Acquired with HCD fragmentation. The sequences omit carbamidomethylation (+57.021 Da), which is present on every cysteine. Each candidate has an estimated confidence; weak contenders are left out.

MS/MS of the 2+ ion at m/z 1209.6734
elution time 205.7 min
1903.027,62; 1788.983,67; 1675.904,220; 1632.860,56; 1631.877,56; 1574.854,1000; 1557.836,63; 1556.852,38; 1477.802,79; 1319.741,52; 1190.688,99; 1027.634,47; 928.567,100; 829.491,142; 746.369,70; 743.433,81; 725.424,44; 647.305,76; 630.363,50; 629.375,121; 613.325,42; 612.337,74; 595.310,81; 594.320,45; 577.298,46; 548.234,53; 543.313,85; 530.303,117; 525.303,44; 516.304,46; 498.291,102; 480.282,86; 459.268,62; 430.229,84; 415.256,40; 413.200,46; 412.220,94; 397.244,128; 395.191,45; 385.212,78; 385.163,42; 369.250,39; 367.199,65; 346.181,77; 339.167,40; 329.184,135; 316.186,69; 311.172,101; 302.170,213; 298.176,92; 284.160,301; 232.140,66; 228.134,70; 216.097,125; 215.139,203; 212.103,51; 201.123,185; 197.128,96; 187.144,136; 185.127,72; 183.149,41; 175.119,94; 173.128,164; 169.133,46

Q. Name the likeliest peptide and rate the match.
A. SITLTNLTPGTEYVVSIVALNGR - 99%

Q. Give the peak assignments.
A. y1 (175.119), y2 (232.140), y3 (346.181), y4 (459.268), y5 (530.303), y6 (629.375), y8 (829.491), y9 (928.567), y10 (1027.634), y11 (1190.688), y12 (1319.741), y14 (1477.802), y15 (1574.854), y16 (1675.904), y17 (1788.983), y18 (1903.027), b2 (201.123), b3 (302.170), b4 (415.256), b5 (516.304), b7 (743.433), y15-H2O (1556.852), y15-NH3 (1557.836), b3-H2O (284.160), b4-H2O (397.244), b5-H2O (498.291), b6-H2O (612.337), b6-NH3 (613.325), b7-H2O (725.424), a2 (173.128), int AL (185.127), int IT-CO (187.144), int IT-H2O (197.128), int IT (215.139), int TN (216.097), int NL (228.134), int TLT-H2O (298.176), int LTN-H2O (311.172), int TLT (316.186), int LTN (329.184), int TLTN (430.229), int PGTEY (548.234), int PGTEYV (647.305)

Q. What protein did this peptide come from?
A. Fibronectin (FN1, P02751), residues 1503 to 1525.

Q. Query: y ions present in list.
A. y1, y2, y3, y4, y5, y6, y8, y9, y10, y11, y12, y14, y15, y16, y17 and y18.

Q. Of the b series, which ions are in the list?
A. b2, b3, b4, b5 and b7.